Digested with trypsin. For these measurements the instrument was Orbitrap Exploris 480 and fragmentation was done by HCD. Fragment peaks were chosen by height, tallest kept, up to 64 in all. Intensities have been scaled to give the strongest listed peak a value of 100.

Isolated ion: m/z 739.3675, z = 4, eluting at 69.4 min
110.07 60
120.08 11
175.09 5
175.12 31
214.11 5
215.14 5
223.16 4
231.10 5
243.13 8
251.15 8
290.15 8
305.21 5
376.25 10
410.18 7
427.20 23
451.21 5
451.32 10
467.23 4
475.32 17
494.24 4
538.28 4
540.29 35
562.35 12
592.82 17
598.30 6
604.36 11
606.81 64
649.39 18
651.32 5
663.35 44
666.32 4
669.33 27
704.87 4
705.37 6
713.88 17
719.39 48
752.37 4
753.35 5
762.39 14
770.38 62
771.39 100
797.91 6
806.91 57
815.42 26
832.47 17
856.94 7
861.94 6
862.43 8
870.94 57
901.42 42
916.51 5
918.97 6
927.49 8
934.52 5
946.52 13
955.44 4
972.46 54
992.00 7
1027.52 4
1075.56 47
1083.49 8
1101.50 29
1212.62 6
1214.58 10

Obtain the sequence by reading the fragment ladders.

The neutral mass is 2953.441 Da for the 4+ precursor at m/z 739.3675.

y series, C-terminal residue first, counted from water plus a proton (19.018):
y1 175.12: +156.10 = R
y2 290.15: +115.03 = D
y3 427.20: +137.05 = H
y4 540.29: +113.09 = L/I
y5 669.33: +129.04 = E
y6 770.38: +101.05 = T
y7 901.42: +131.04 = M
y8 972.46: +71.04 = A
y9 1101.50: +129.04 = E
y10 1214.58: +113.08 = L/I
How far from the last y ion to MH+? 1739.87 = an unassigned stretch

b-ion ladder, read starting at the N-terminus, from a single proton (1.007):
b1 376.25: +375.24 = A with the terminal +304.21
b2 475.32: +99.07 = V
b3 604.36: +129.04 = E
b4 719.39: +115.03 = D
b5 832.47: +113.08 = L/I
b6 946.52: +114.05 = N
b7 1075.56: +129.04 = E
b8 1212.62: +137.06 = H

b 1212.62 plus y 1214.58 differs from the neutral mass plus two protons by 528.26 = an unassigned stretch

Partial sequence: [TMTpro]-AVEDLNEH[528.26 Da]LEAMTELHDR. Read L as L or I.

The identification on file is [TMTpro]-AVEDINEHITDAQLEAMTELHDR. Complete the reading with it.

ITDAQ weighs 528.254, for the gap of 528.26.
Calculated mass 2953.441 Da; observed 2953.441 Da.

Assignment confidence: 99%
Fragment matches: b11²⁺ 771.39; b8²⁺ 606.81; y6 770.38; Imm-H 110.07; b12²⁺ 806.91; b13²⁺ 870.94; y8 972.46; b4 719.39; b7 1075.56; b9²⁺ 663.35; y7 901.42; y4 540.29; y1 175.12; y9 1101.50; y5 669.33; y3 427.20; b5 832.47; b2 475.32; b10²⁺ 713.88; b11-H2O²⁺ 762.39; b6 946.52; b3 604.36; b1 376.25; y10 1214.58; internal LE 243.13; b13-NH3²⁺ 862.43; b14²⁺ 927.49; y9-H2O 1083.49; internal HI 251.15; y2 290.15; b15²⁺ 992.00; y3-NH3 410.18; b8 1212.62; b12-H2O²⁺ 797.91; b10-NH3²⁺ 705.37; b14-NH3²⁺ 918.97; b8-NH3²⁺ 598.30; b13-H2O²⁺ 861.94; y6-NH3 753.35; whole tag 305.21; y5-H2O 651.32; internal IT 215.14; y3²⁺ 214.11; internal TE 231.10; y7²⁺ 451.21; b10-H2O²⁺ 704.87; b16²⁺ 1027.52; y6-H2O 752.37; internal HITD 467.23; internal INEH 494.24; internal HI-CO 223.16